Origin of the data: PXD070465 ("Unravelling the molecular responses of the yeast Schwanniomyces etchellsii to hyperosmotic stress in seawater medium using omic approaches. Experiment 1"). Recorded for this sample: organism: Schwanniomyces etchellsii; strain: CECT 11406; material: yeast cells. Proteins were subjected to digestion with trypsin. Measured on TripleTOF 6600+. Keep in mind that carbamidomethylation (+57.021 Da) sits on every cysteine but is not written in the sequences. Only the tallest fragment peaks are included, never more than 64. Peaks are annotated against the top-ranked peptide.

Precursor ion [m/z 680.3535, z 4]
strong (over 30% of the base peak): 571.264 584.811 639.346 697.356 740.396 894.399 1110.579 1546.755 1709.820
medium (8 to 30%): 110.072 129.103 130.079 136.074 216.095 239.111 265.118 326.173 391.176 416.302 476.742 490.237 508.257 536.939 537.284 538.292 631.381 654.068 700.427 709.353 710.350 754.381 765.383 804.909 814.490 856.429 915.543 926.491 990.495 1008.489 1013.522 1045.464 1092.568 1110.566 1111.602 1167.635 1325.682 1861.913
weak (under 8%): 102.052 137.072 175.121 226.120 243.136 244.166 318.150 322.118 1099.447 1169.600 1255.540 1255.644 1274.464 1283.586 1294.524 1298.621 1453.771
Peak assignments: y1 +R = 175.121 | y4 +SYL = 538.292 | y5 +T = 639.346 | y6 +T = 740.396 | y8 +SV = 926.491 | y9 +S = 1013.522 | y10 +P = 1110.579 | y12 +NT = 1325.682 | b5 = 571.264 | b11++ = 584.811 | b13++ +PQ = 697.356 | b14++ +N = 754.381 | b15++ +T = 804.909 | b15+++ = 536.939 | y10-H2O = 1092.568 | b18-H2O = 1861.913 | int PQ = 226.120 | Imm-Y = 136.074
Candidate sequences: {"NRQGDISKAPTPQNTPSSVTTSYLR": 0.90}
Modifications: none; Precursor error: +4.3 ppm; Intensity explained: 42%; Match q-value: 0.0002; Stretches of unproven order: N1-D5, I6-T11, P12-Q13, S18-V19, S22-L24